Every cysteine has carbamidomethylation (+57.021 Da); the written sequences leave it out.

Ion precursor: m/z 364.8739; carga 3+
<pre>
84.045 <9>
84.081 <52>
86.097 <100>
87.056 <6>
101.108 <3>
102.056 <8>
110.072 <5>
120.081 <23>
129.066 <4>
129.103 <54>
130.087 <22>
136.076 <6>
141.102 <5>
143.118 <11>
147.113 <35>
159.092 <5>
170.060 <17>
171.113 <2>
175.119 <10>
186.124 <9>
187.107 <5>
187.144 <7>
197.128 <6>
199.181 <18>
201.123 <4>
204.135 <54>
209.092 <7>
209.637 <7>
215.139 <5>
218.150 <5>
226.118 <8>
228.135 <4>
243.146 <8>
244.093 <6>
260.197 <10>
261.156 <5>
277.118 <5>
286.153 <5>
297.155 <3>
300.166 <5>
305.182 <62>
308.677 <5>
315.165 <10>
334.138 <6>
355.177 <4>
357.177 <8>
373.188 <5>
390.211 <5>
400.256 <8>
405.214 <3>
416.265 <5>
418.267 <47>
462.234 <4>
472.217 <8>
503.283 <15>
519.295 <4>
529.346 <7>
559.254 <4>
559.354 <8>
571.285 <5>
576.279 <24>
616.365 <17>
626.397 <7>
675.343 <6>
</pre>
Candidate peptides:
* NKFEGVLTGK: 0.99
PTMs: none
Calculated monoisotopic mass: 1091.5975 Da
Mass error: +2.2 ppm
Bonds covered: 7 of 9
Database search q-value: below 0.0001
Source protein: Glutamate dehydrogenase (BJF96_g5908, A0A2J8CWT2)
Position in protein: 174-183
Protein's organism: Verticillium dahliae
Order not shown by the fragments: N1-K2, E4-G5
Marked peaks: imm(E-H2O) at 84.045 | imm(K-NH3) at 84.081 | imm(L/I) at 86.097 | a1 at 87.056 | imm(K) at 101.108 | imm(E) at 102.056 | imm(F) at 120.081 | y1-H2O at 129.103 | y1-NH3 at 130.087 | y1 at 147.113 | y2-H2O at 186.124 | y2-NH3 at 187.107 | int LT-CO at 187.144 | int LT-H2O at 197.128 | y4-NH3++ at 201.123 | y2 at 204.135 | y4++ at 209.637 | int LT at 215.139 | b2-NH3 at 226.118 | b2 at 243.146 | int FE at 277.118 | y3 at 305.182 | int FEG at 334.138 | b3-NH3 at 373.188 | b3 at 390.211 | y4-H2O at 400.256 | int KFE at 405.214 | y4 at 418.267 | int KFEG at 462.234 | b5-NH3 at 559.254 | b5 at 576.279 | b6 at 675.343

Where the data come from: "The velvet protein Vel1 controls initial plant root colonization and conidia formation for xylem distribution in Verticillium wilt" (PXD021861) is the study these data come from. The sample was obtained from Verticillium dahliae JR2. Experimental condition: strain: JR2; material: mycelium; medium: potato dextrose medium; time: 72 h growth; extract: GFP-Trap affinity pull-down. Proteolytic enzyme: trypsin. These spectra were measured on Q Exactive HF. Charge deconvolution was applied to those fragments whose charge was readable.